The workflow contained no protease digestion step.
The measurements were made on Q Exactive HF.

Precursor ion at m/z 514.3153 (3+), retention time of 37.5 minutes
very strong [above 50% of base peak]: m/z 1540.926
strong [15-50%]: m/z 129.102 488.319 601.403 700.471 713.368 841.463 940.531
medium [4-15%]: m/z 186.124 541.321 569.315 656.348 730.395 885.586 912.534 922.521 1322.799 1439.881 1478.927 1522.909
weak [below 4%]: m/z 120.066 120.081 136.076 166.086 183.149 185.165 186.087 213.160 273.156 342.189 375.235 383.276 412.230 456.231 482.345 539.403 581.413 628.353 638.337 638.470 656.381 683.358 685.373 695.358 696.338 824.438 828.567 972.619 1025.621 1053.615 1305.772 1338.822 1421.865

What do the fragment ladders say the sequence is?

The precursor sits at m/z 514.3153 with charge 3+, so the neutral mass is 1539.924 Da.

y-ion series, C-terminus onward, starting at 19.018 (water plus a proton):
y1 120.066: +101.048 = T
y3 375.235: +255.169 = tentatively R + V, order unknown
y4 488.319: +113.084 = L/I
y5 601.403: +113.084 = L/I
y6 700.471: +99.068 = V
y7 828.567: +128.096 = K
y8 885.586: +57.019 = G
y9 972.619: +87.033 = S
From the end of the y ladder to the whole peptide (MH+): 568.31 = a stretch that the mass alone does not identify

Here is the b series, read from the N-terminus and starting from a proton (1.007):
b2 186.087: +185.080 = tentatively A + N, or G + Q, order unknown
b3 342.189: +156.102 = R
b4 456.231: +114.042 = N
b5 569.315: +113.084 = L/I
b6 656.348: +87.033 = S
b7 713.368: +57.020 = G
b8 841.463: +128.095 = K
b9 940.531: +99.068 = V
b10 1053.615: +113.084 = L/I
b12 1322.799: +269.184 = tentatively L/I + R, order unknown
b13 1421.865: +99.066 = V
What is left from the last b ion to MH+ less water: 101.06 = T

Across the two ladders, b 1322.799 to the complement of y 375.235: 156.10 = R

The steps fix [185.080]RNLSGKVLLRVT, where a mass stands for residues that they leave open. Leu and Ile weigh the same, so both are written L.

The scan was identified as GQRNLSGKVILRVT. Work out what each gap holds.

The gap of 185.080 is GQ, calculated 185.080.
The whole peptide comes to 1539.921 Da, against 1539.924 measured.

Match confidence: 99%
Peak assignments: 120.07 y1+ | 185.17 int VI-CO | 186.09 b2+ | 186.12 int GK | 213.16 int VI | 273.16 int SGK | 342.19 b3+ | 375.24 y3+ | 383.28 int ILR | 412.23 b8-H2O++ | 456.23 b4+ | 482.35 int VILR | 488.32 y4+ | 541.32 a5+ | 569.32 b5+ | 601.40 y5+ | 628.35 a6+ | 638.34 b6-H2O+ | 656.35 b6+ | 685.37 a7+ | 695.36 b7-H2O+ | 696.34 b7-NH3+ | 700.47 y6+ | 713.37 b7+ | 824.44 b8-NH3+ | 828.57 y7+ | 841.46 b8+ | 885.59 y8+ | 912.53 a9+ | 922.52 b9-H2O+ | 940.53 b9+ | 972.62 y9+ | 1025.62 a10+ | 1053.62 b10+ | 1305.77 b12-NH3+ | 1322.80 b12+ | 1338.82 y12-NH3+ | 1421.87 b13+ | 1540.93 parent+